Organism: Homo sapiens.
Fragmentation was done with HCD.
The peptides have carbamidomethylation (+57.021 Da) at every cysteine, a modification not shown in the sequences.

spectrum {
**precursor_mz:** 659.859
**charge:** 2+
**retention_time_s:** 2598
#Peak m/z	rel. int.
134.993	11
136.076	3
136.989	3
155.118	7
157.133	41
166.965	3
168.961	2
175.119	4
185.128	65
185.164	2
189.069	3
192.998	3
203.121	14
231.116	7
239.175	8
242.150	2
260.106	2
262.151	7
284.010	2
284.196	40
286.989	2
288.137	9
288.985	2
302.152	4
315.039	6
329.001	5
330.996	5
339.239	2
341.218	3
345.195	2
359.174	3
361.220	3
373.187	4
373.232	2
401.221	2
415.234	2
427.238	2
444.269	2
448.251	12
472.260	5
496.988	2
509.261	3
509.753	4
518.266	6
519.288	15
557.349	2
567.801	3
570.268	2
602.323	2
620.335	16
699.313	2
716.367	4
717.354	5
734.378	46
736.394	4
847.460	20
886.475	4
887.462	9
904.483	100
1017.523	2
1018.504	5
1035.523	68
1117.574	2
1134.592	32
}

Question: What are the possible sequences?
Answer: AIVMGLNTASVSR [99%]

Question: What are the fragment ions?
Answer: 175.119 (y1 +R); 262.151 (y2 +S); 361.220 (y3 +V); 448.251 (y4 +S); 519.288 (y5 +A); 620.335 (y6 +T); 734.378 (y7 +N); 847.460 (y8 +L); 904.483 (y9 +G); 1035.523 (y10 +M); 518.266 (y10++); 1134.592 (y11 +V); 567.801 (y11++); 185.128 (b2 +AI); 284.196 (b3 +V); 415.234 (b4 +M); 472.260 (b5 +G); 602.323 (y6-H2O); 716.367 (y7-H2O); 717.354 (y7-NH3); 886.475 (y9-H2O); 887.462 (y9-NH3); 1018.504 (y10-NH3); 509.261 (y10-H2O++); 509.753 (y10-NH3++); 1117.574 (y11-NH3); 157.133 (a2); 189.069 (internal-MG); 203.121 (internal-VM-CO); 231.116 (internal-VM); 288.137 (internal-VMG); 302.152 (internal-MGL); 401.221 (internal-IVMG)

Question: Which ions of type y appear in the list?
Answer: y1, y2, y3, y4, y5, y6, y7, y8, y9, y10 and y11.